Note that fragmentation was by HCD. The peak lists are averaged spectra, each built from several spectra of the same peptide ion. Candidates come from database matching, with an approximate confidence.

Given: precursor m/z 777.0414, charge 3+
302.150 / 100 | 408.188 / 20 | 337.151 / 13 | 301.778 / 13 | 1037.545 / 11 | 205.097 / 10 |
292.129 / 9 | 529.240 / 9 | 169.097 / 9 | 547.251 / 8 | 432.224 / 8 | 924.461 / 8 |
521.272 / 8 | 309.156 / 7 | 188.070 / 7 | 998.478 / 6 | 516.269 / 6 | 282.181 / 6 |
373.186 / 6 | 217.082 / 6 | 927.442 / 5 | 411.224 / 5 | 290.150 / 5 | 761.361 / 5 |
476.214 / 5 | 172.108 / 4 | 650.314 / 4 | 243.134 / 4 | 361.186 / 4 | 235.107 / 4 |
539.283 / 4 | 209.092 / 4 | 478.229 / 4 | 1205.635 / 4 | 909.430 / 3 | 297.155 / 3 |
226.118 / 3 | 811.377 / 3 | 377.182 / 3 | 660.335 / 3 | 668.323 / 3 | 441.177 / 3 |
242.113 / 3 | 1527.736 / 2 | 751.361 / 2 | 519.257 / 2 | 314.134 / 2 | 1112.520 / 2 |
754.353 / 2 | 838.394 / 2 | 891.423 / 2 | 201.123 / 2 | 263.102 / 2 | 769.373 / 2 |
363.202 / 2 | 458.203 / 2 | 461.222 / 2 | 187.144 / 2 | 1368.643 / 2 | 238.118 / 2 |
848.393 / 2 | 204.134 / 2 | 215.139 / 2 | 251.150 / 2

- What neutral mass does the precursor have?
  From (m/z − 1.00728) × 3 we get 2328.102 Da.

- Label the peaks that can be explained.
  y1 205.097; y2 302.150; y3 373.186; y7 761.361; y8 848.393; b6 539.283; b7 668.323; b8 769.373; b10 927.442; b11 998.478; b12 1112.520; b15 1368.643; b2-H2O 209.092; b4-H2O 337.151; b5-H2O 408.188; b6-H2O 521.272; b7-H2O 650.314; b8-H2O 751.361; b9-H2O 838.394; b10-H2O 909.430; int(AP) 169.097; int(IS) 201.123; int(LE-CO) 215.139; int(PGA) 226.118; int(YA) 235.107; int(SPG) 242.113; int(LE) 243.134; int(GYA) 292.129; int(PGAA) 297.155

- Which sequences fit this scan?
  #1 EPGAALETSAANAGQISPGYAAPW | very high, 99%

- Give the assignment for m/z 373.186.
  Assignment for m/z 373.186: y3, i.e. the last 3 residues (APW), charge 1+.

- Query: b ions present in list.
  b6, b7, b8, b10, b11, b12 and b15.

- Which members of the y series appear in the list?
  y1, y2, y3, y7 and y8.